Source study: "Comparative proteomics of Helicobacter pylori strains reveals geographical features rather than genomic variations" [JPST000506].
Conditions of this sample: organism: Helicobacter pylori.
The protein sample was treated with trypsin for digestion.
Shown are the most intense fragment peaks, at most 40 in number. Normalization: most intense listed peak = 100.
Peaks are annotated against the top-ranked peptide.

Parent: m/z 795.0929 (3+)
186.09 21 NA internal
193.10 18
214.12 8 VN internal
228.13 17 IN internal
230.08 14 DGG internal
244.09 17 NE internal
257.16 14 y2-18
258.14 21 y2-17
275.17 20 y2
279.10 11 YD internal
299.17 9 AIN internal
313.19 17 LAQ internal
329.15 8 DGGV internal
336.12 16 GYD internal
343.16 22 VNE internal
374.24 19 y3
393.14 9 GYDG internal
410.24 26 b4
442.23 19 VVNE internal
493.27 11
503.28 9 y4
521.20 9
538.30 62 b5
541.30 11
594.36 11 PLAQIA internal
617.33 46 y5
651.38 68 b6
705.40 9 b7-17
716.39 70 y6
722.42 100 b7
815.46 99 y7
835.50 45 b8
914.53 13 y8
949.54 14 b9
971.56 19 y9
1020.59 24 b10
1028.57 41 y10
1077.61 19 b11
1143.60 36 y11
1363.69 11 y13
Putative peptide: [+57.0215]-APLAQIAINAGYDGGVVVNEVQK - more likely than not